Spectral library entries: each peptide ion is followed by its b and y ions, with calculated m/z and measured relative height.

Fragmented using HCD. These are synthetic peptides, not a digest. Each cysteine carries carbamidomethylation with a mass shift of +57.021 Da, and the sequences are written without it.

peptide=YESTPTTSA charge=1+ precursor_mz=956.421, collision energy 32
476.235,999 (y5) | 293.113,340 (b2) | 278.135,240 (y3) | 177.087,100 (y2) | 379.182,90 (y4) | 380.145,80 (b3) |
577.283,70 (y6) | 481.193,30 (b4) | 679.293,20 (b6)

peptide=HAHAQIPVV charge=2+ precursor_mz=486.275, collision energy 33
658.342,999 (b6) | 545.258,739 (b5) | 273.133,450 (b5 2+) | 329.675,450 (b6 2+) | 314.207,410 (y3) | 378.201,290 (b7 2+) |
417.199,140 (b4) | 209.103,100 (b2) | 217.155,80 (y2) | 118.086,60 (y1) | 346.162,60 (b3) | 854.463,40 (b8) |
427.292,20 (y4) | 427.735,10 (b8 2+)

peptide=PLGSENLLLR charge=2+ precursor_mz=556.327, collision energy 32
901.510,999 (y8) | 1014.594,350 (y9) | 211.144,220 (b2) | 175.119,140 (y1) | 844.489,100 (y7) | 268.166,80 (b3) |
628.414,70 (y5) | 757.457,60 (y6) | 288.203,50 (y2) | 355.198,40 (b4) | 401.287,40 (y3) | 507.801,30 (y9 2+) |
514.371,30 (y4) | 711.367,30 (b7) | 824.451,10 (b8)

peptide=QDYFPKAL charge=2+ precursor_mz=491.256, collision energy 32
428.287,999 (y4) | 331.234,220 (y3) | 575.355,210 (y5) | 132.102,170 (y1) | 244.093,150 (b2) | 203.139,140 (y2) |
407.156,110 (b3) | 738.419,60 (y6) | 425.708,40 (b7 2+) | 853.445,30 (y7) | 288.181,20 (y5 2+) | 554.225,20 (b4) |
850.409,10 (b7)

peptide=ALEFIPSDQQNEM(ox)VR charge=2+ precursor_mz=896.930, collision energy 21
1219.537,999 (y10) | 574.324,400 (b5) | 461.239,310 (b4) | 610.272,220 (y10 2+) | 314.171,50 (b3) | 666.814,50 (y11 2+) |
1332.621,40 (y11) | 185.128,30 (b2) | 740.348,30 (y12 2+) | 804.870,30 (y13 2+) | 920.425,20 (y7) | 1122.484,20 (y9) |
175.119,10 (y1) | 664.308,10 (y5) | 671.376,10 (b6) | 1479.690,10 (y12)

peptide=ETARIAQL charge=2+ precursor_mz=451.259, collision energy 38
132.102,999 (y1) | 671.420,439 (y6) | 642.357,384 (b6) | 458.236,351 (b4) | 571.320,241 (b5) | 770.416,209 (b7) |
231.098,154 (b2)

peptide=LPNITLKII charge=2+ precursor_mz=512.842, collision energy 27
456.300,999 (y8 2+) | 245.186,220 (y2) | 587.413,220 (y5) | 780.498,210 (b7) | 814.540,210 (y7) | 325.187,160 (b3) |
447.295,110 (b8 2+) | 700.497,110 (y6) | 911.592,90 (y8) | 132.102,80 (y1) | 211.144,80 (b2) | 390.753,80 (b7 2+) |
438.271,80 (b4) | 486.365,70 (y4)

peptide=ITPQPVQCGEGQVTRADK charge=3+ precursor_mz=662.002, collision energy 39
874.474,999 (y8) | 1220.569,859 (y11) | 772.878,839 (y14 2+) | 1060.538,749 (y10) | 590.326,709 (y5) | 689.394,609 (y6) |
1348.627,549 (y12) | 215.139,470 (b2) | 1544.749,460 (y14) | 147.113,390 (y1) | 674.817,290 (y12 2+) | 489.278,240 (y4) |
610.788,230 (y11 2+) | 1003.517,210 (y9) | 817.453,200 (y7) | 437.741,160 (y8 2+) | 724.352,150 (y13 2+) | 333.177,140 (y3) |
262.140,130 (y2) | 1447.696,130 (y13) | 530.773,100 (y10 2+)

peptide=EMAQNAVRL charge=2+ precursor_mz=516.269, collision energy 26
771.447,999 (y7) | 572.352,989 (y5) | 700.410,509 (y6) | 288.203,430 (y2) | 458.309,390 (y4) | 387.271,320 (y3) |
261.090,250 (b2) | 132.102,240 (y1) | 386.227,130 (y7 2+) | 350.709,120 (y6 2+) | 451.747,60 (y8 2+) | 332.127,50 (b3) |
460.186,40 (b4) | 902.488,40 (y8) | 450.721,30 (b8 2+) | 645.266,20 (b6) | 900.436,20 (b8) | 574.229,10 (b5) |
744.334,10 (b7)

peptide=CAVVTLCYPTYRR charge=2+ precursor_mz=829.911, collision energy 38
232.075,999 (b2) | 331.143,989 (b3) | 175.119,440 (y1) | 692.384,130 (y5) | 615.308,120 (y9 2+) | 1229.609,120 (y9) |
1128.562,60 (y8) | 430.212,50 (b4) | 1015.478,50 (y7) | 714.377,40 (y11 2+)

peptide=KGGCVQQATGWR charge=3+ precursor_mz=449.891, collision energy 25
519.267,999 (y4) | 590.305,509 (y5) | 502.244,500 (b5) | 418.220,380 (y3) | 718.363,340 (y6) | 630.303,320 (b6) |
315.655,270 (b6 2+) | 403.176,240 (b4) | 379.684,210 (b7 2+) | 758.361,150 (b7) | 415.203,140 (b8 2+) | 260.137,120 (y4 2+) |
175.119,80 (y1) | 829.398,80 (b8) | 361.198,50 (y2) | 359.685,30 (y6 2+) | 465.727,30 (b9 2+) | 423.714,20 (y7 2+) |
846.422,20 (y7) | 186.124,10 (b2) | 251.626,10 (b5 2+)

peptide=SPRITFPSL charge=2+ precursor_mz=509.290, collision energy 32
702.393,999 (b6) | 316.187,300 (y3) | 555.325,170 (b5) | 886.478,140 (b8) | 185.092,130 (b2) | 132.102,100 (y1) |
219.134,70 (y2) | 341.193,40 (b3) | 400.227,20 (b7 2+) | 454.277,20 (b4) | 463.255,20 (y4) | 278.166,10 (b5 2+) |
351.700,10 (b6 2+) | 443.743,10 (b8 2+)

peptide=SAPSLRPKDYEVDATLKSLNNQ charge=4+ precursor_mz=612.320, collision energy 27
147.076,999 (y1) | 159.076,799 (b2) | 729.865,611 (b13 2+) | 765.383,435 (b14 2+) | 612.346,353 (b6) | 703.373,341 (y6) |
261.119,329 (y2) | 815.907,317 (b15 2+) | 767.401,282 (b21 3+) | 544.274,259 (b15 3+) | 729.387,259 (b20 3+) | 672.351,223 (b12 2+) |
872.449,188 (b16 2+) | 622.817,141 (b11 2+) | 558.296,118 (b10 2+) | 486.912,94 (b13 3+) | 763.401,94 (y20 3+) | 375.162,82 (y3) |
653.678,82 (b18 3+) | 691.372,82 (b19 3+) | 917.505,47 (y8) | 448.570,35 (b12 3+) | 510.591,35 (b14 3+) | 936.497,35 (b17 2+) |
1093.576,35 (b20 2+) | 256.129,24 (b3) | 343.161,24 (b4) | 415.547,24 (b11 3+) | 476.764,24 (b9 2+) | 664.345,24 (y17 3+) |
666.344,24 (y12 2+) | 456.245,12 (b5)